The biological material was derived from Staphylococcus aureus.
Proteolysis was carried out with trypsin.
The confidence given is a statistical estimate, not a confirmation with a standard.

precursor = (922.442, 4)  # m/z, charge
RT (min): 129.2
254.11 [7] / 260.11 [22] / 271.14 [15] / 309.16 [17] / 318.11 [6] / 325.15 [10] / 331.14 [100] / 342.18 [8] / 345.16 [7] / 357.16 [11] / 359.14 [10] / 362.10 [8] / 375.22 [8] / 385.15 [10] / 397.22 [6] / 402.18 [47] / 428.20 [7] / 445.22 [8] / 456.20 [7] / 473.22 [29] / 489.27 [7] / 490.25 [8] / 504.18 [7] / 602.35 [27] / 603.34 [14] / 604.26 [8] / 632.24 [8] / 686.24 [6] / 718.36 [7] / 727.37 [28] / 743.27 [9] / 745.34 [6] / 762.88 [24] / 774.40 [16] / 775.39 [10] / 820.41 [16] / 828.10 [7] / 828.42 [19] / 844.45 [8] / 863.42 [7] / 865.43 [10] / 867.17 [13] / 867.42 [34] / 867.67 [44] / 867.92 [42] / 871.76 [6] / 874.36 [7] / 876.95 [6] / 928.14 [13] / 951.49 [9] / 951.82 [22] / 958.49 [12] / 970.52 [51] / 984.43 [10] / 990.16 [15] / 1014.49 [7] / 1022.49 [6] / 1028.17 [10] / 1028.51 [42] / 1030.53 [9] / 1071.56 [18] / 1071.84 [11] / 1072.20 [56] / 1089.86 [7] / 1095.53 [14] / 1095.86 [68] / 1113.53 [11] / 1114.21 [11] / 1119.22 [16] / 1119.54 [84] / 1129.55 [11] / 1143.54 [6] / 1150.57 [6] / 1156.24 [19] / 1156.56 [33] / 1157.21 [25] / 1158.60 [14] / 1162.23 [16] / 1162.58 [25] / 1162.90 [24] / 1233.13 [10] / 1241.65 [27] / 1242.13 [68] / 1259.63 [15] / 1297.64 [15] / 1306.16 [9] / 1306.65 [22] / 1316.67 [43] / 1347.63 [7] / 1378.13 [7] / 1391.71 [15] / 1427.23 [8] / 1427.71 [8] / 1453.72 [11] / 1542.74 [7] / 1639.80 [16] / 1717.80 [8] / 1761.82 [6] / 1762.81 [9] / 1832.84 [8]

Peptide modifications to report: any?
Yes. Mods: deamidation on N20.

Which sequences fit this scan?
AMQAAMDDAGIEPKDVQYLN[Deamidated]AHGTSTPVGDLNEVK (98%)

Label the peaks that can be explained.
260.11  internal-MQ
271.14  internal-QAA
318.11  internal-AMD
331.14  b3
362.10  internal-MDD
375.22  y3
385.15  b4-NH3
402.18  b4
445.22  a5
456.20  b5-NH3
473.22  b5
489.27  y4
602.35  y5
604.26  b6
718.36  y14-H2O++
727.37  y14++
762.88  y15++
774.40  y7
820.41  y16++
828.42  y23+++
876.95  y17++
928.14  y26+++
951.82  y27+++
958.49  y18++
970.52  y9
990.16  y28+++
1022.49  y19++
1028.51  y29+++
1071.56  y10
1072.20  y30+++
1095.86  y31+++
1119.54  y32+++
1129.55  y21++
1158.60  y11
1162.23  y33+++
1233.13  y23-H2O++
1241.65  y12-H2O
1242.13  y23++
1259.63  y12
1297.64  y24-H2O++
1306.65  y24++
1316.67  y13
1391.71  y26++
1427.23  y27++
1453.72  y14
1639.80  y16
1761.82  b34-H2O++

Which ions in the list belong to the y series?
y3, y4, y5, y7, y9, y10, y11, y12, y13, y14, y15, y16, y17, y18, y19, y21, y23, y24, y26, y27, y28, y29, y30, y31, y32 and y33.

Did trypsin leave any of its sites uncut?
After K14; 1 in total.